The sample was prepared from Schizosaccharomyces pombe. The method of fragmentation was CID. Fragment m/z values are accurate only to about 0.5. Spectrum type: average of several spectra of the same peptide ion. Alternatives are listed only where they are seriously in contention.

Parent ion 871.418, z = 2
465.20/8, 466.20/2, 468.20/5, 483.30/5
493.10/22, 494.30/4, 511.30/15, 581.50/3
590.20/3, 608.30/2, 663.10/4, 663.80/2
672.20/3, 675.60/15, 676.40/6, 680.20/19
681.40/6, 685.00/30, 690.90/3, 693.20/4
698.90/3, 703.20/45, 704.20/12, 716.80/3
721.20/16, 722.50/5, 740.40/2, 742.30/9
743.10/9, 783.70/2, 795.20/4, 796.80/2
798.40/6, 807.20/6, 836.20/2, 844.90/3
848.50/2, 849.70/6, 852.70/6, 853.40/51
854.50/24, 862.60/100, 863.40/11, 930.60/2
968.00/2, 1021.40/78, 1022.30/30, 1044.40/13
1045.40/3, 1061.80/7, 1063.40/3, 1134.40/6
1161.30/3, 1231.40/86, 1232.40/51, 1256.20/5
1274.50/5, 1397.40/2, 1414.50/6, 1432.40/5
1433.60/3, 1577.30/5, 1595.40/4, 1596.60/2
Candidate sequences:
1. EEDHPIPEDVLSAYK (almost certain)
Molecular formula: C77H116N18O28
Calculated mass: 1740.8206 Da
From protein: Plasma membrane ATPase 1 (pma1, P09627)
Residues: 483-497
Order taken from the database: P7-E8, S12-A13, Y14-K15
Peak identities: 862.60: prec-18(2+) | 1231.40: y11 | 1021.40: y9 | 1232.40: y11+i | 703.20: b6-18 | 1022.30: y9+i | 685.00: y12(2+) | 493.10: b4-18 | 680.20: y6 | 721.20: b6 | 511.30: y9(2+) or b4 | 675.60: y12-18(2+) | 1044.40: b9-18 | 704.20: b6-18+i | 742.30: y13(2+) | 1134.40: y10 | 1414.50: b13-18 | 1274.50: b11 | 468.20: y4 | 1432.40: b13 | 494.30: b4-18+i | 693.20: a6 | 795.20: y7 | 590.20: b5-18 | 1045.40: b9-18+i | 1433.60: b13+i | 1161.30: b10